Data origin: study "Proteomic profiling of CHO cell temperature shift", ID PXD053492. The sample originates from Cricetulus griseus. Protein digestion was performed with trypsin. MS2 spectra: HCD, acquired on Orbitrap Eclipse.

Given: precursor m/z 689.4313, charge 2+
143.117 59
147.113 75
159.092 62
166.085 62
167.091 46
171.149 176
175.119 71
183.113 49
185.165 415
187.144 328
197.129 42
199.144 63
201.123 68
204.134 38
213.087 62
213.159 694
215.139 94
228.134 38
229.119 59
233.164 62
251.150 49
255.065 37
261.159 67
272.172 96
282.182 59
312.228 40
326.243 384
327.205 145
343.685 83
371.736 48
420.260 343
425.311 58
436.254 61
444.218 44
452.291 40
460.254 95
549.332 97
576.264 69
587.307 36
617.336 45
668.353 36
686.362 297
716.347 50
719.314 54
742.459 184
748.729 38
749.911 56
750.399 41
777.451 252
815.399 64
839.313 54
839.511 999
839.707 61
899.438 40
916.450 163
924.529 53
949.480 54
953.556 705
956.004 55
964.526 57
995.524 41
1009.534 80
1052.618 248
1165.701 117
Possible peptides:
1. LVLVNPPFLLPR, probability 99%
Formula: C68H112N16O14
Monoisotopic mass: 1376.8544 Da
Explained intensity: 57%
Measured neutral mass: 1376.848 Da
Order not shown by the fragments: L1-V2, P7-L10
Interpreted peaks: 175.119 [y1] | 185.165 [a2] | 213.159 [b2] | 233.164 [int(FL-28)] | 261.159 [int(FL)] | 272.172 [y2] | 312.228 [int(VLV)] | 326.243 [b3] | 327.205 [int(LVN)] | 371.736 [y6^2] | 420.260 [y7^2] | 425.311 [b4] | 742.459 [y6] | 839.511 [y7] | 953.556 [y8] | 1052.618 [y9] | 1165.701 [y10]